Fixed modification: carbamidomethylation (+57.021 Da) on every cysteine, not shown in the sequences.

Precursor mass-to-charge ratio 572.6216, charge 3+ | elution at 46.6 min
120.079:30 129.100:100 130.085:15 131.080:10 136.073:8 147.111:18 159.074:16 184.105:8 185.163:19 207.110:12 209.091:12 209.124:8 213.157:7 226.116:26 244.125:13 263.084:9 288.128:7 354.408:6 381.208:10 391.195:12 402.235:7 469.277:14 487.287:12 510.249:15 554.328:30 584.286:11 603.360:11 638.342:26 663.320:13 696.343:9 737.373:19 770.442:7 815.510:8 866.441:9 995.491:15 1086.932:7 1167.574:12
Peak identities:
y1	147.111
y3	381.208
y4	510.249
y5	638.342
y8	995.491
y10	1167.574
y10²⁺	584.286
y12²⁺	663.320
b2	244.125
b3	391.195
y1-H2O	129.100
y1-NH3	130.085
b2-H2O	226.116
imm. F	120.079
Leading candidate: DKFSAATEEVKESFK
P(correct): 99%
Mods: none
Chemical formula: C76H118N18O27
Mass error: +0.9 ppm
Stretches of unproven order: D1-K2, S4-A5, A6-T7, E8-V10, S13-F14

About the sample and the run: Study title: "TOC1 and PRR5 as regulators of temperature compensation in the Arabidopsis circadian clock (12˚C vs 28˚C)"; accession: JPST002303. Origin (species): Arabidopsis thaliana. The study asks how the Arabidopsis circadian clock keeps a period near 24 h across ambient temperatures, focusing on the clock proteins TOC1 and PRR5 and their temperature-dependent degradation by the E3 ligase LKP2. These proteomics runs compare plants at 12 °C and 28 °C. Protein cleavage by trypsin. Setup: Orbitrap Exploris 480, HCD.